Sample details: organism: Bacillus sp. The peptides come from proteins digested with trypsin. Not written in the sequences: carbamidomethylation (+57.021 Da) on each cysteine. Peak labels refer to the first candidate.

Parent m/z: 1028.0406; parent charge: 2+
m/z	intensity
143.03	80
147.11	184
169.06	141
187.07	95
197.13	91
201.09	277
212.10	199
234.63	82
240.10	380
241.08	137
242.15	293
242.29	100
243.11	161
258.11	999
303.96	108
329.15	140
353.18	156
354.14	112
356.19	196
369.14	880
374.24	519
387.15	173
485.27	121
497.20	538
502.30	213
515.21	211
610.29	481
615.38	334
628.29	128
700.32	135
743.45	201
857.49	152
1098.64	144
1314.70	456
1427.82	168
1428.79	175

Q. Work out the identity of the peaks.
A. y1 (147.11) | y3 (374.24) | y4 (502.30) | y5 (615.38) | y6 (743.45) | y7 (857.49) | y9 (1098.64) | y11 (1314.70) | b2 (187.07) | b3 (258.11) | b4 (387.15) | b5 (515.21) | b6 (628.29) | y4-NH3 (485.27) | b2-H2O (169.06) | b3-H2O (240.10) | b4-H2O (369.14) | b5-H2O (497.20) | b6-H2O (610.29) | internal-AE (201.09) | internal-QI (242.15) | internal-QN (243.11) | internal-AEQ (329.15)

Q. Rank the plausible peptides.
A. EGAEQIISEIQNQLQNLK (near certain)

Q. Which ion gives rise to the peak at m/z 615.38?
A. m/z 615.38 = y5; the last 5 residues (LQNLK), charge 1+.

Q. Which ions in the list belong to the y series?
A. y1, y3, y4, y5, y6, y7, y9 and y11.

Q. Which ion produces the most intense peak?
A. The ion observed at m/z 258.11 is b3. It represents the first 3 residues (EGA), charge 1+.

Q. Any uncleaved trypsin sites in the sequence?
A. The peptide contains none.